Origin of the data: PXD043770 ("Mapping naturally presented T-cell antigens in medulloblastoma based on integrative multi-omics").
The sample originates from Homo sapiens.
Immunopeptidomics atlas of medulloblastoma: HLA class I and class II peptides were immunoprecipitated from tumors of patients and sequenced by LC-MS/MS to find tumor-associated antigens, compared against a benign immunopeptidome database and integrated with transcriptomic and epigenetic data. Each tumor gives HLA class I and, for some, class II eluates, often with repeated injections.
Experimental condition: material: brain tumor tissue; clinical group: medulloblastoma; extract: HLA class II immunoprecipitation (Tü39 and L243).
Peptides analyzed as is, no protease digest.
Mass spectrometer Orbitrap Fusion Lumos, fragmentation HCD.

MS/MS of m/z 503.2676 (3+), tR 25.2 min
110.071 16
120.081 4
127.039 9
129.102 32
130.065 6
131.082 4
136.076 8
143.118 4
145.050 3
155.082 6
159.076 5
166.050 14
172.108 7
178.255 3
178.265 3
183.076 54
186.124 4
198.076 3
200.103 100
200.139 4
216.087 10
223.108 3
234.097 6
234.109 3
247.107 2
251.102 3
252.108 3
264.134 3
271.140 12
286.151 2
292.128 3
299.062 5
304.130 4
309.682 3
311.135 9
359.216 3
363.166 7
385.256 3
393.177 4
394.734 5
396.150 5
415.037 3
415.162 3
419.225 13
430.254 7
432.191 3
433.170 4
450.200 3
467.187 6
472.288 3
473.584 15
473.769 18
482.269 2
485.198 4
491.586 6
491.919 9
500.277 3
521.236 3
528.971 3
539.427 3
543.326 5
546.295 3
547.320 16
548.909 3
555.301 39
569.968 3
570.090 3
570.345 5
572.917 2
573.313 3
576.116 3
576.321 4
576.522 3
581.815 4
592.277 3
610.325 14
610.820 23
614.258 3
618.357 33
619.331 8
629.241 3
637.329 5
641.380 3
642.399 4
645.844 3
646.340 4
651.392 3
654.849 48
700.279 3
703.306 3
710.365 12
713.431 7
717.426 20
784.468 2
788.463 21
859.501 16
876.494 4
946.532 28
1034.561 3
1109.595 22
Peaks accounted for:
m/z 234.11: y(3)
m/z 419.23: y(5)
m/z 547.32: y(6)
m/z 618.36: y(7)
m/z 309.68: y(7)(2+)
m/z 717.43: y(8)
m/z 359.22: y(8)(2+)
m/z 788.46: y(9)
m/z 394.73: y(9)(2+)
m/z 859.50: y(10)
m/z 430.25: y(10)(2+)
m/z 946.53: y(11)
m/z 473.77: y(11)(2+)
m/z 1109.60: y(12)
m/z 555.30: y(12)(2+)
m/z 619.33: y(13)(2+)
m/z 654.85: y(14)(2+)
m/z 200.10: b(2)
m/z 271.14: b(3)
m/z 546.30: y(12)-H2O(2+)
m/z 610.33: y(13)-H2O(2+)
m/z 610.82: y(13)-NH3(2+)
m/z 645.84: y(14)-H2O(2+)
m/z 646.34: y(14)-NH3(2+)
m/z 710.37: y(15)-NH3(2+)
m/z 183.08: b(2)-NH3
m/z 703.31: b(7)-NH3
m/z 172.11: a(2)
m/z 131.08: int SA-CO
m/z 159.08: int SA
m/z 186.12: int KG
m/z 200.14: int AK
m/z 223.11: int YS-CO
m/z 251.10: int YS
m/z 264.13: int QY-CO
m/z 292.13: int QY
m/z 363.17: int AQY
m/z 385.26: int AKGK
m/z 393.18: int YSAA
m/z 450.20: int AQYS
m/z 136.08: imm Y
Best hit: AQAQYSAAVAKGKSAG
Chance of being right: 0.99
Competing matches: none
Modifications: none | Formula: C64H106N20O22 | Calculated monoisotopic mass: 1506.7791 Da | Share of listed intensity explained: 66% | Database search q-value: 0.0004 | Protein's organism: Homo sapiens | Observed mass: 1506.781 Da